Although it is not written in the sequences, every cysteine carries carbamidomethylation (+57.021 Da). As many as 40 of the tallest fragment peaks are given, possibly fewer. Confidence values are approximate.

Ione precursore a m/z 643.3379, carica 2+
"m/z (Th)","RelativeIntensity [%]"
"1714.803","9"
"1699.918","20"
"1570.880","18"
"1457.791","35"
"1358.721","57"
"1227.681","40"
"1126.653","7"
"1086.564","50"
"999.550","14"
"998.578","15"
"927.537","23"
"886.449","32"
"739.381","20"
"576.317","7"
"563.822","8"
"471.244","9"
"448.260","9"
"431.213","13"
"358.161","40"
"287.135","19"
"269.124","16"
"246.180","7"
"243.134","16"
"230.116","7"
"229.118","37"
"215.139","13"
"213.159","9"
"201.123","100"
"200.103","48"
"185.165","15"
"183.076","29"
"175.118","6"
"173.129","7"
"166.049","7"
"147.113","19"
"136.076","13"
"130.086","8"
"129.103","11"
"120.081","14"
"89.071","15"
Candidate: AQSLFYQAMVK, 99%
Mods: none | Theoretical neutral mass: 1284.6536 Da | Precursor neutral mass: 1284.661 Da | Residues the ladder does not order: A1-Q2, A8-M9
Peak labels: 120.081 (immonium F), 129.103 (y1-H2O), 130.086 (y1-NH3), 136.076 (immonium Y), 147.113 (y1), 183.076 (b2-NH3), 200.103 (b2), 246.180 (y2), 269.124 (b3-H2O), 287.135 (b3), 448.260 (y4), 576.317 (y5), 739.381 (y6), 886.449 (y7), 1086.564 (y9)

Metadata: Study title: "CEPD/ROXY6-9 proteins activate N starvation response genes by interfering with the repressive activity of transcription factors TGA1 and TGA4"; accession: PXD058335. The specimen is from Arabidopsis thaliana. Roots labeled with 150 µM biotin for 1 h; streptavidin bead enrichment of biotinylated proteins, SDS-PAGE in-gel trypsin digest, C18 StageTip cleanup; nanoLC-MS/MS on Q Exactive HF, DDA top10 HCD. The sample: strain: Col-0; material: root; treatment: biotin 150 µM, 1 h; extract: streptavidin pull-down of biotinylated proteins. For digestion, trypsin was used. The spectra were recorded on Q Exactive HF. The peak lists were processed by MaxQuant, which moves fragments of known charge to their 1+ m/z.